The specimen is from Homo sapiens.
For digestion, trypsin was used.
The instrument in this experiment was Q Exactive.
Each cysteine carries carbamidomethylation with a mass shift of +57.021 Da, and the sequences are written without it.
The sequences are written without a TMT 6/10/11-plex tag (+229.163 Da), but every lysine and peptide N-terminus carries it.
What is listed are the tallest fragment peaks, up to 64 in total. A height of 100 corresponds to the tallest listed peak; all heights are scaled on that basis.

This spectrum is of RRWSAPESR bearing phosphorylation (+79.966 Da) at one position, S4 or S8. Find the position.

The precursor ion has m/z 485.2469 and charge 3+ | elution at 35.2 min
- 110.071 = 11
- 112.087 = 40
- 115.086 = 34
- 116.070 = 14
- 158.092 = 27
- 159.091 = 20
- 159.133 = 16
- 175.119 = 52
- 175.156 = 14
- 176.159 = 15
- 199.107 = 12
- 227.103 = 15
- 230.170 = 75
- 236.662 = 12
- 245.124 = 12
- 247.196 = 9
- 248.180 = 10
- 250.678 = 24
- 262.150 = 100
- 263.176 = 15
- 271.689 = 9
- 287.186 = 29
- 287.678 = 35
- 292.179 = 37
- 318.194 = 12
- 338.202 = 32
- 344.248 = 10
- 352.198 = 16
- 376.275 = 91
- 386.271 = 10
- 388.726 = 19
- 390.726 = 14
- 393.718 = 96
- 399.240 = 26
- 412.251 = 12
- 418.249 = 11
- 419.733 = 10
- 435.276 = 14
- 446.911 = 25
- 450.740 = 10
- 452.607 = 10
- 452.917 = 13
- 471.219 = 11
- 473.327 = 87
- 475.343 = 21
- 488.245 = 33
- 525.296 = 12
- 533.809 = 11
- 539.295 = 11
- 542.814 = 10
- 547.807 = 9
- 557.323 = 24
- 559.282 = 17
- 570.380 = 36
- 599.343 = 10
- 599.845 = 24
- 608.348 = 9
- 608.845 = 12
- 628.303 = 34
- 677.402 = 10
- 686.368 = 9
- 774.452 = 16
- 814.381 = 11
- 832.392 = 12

Localization to S4 is in line with y2 at 262.150, y4 at 488.245 and y5 at 559.282; localization to S8 is not. The modification lies on S4, hence RRWS(ph)APESR.

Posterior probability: 0.99
Peak annotations: 175.119 y1, 262.150 y2, 488.245 y4, 559.282 y5, 386.271 b1, 271.689 b2 2+, 158.092 y1-NH3, 245.124 y2-NH3, 471.219 y4-NH3, 628.303 y6-H3PO4, 814.381 y7-H3PO4, 263.176 b2-NH3 2+, 399.240 b4-H3PO4 2+, 547.807 b7-H3PO4 2+, 112.087 imm R-NH3, 159.091 imm W, 230.170 cleaved tag